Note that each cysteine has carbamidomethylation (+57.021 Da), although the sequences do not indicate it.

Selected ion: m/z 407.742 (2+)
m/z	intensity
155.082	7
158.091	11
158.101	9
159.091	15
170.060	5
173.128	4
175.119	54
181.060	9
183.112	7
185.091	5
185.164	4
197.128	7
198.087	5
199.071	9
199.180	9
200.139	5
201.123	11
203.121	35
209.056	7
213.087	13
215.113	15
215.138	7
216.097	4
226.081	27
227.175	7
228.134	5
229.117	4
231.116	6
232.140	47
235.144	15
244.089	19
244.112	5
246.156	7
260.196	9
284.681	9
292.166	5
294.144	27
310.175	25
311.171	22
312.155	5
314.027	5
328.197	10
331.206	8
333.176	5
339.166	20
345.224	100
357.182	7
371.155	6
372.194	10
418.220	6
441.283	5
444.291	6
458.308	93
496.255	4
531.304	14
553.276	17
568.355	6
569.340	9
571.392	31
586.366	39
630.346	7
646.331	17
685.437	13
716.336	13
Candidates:
1. ENILLGR [0.99]
Elemental formula: C35H63N11O11; Matched intensity: 48%; Backbone bonds with an ion: 6 of 6; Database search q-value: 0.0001; Observed mass: 813.469 Da
Interpreted peaks: {"158.09": "y1-NH3", "175.12": "y1", "199.18": "int IL-CO", "200.14": "int NI-CO", "215.11": "y2-NH3", "216.10": "a2", "226.08": "b2-H2O", "227.18": "int IL", "228.13": "int NI", "232.14": "y2", "328.20": "y3-NH3", "339.17": "b3-H2O", "345.22": "y3", "441.28": "y4-NH3", "458.31": "y4", "571.39": "y5", "685.44": "y6"}

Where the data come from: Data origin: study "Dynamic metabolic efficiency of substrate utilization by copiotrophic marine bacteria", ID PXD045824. The study covers Alteromonas macleodii and Ruegeria pomeroyi DSS-3. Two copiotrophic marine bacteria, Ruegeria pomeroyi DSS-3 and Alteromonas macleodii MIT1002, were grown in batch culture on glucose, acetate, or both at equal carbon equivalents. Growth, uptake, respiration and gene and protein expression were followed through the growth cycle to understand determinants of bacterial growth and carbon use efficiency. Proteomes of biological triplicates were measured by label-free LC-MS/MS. Sample details: strain: DSS-3; material: cells; medium: acetate. Protease for the digest: trypsin. Instrument | Orbitrap Fusion.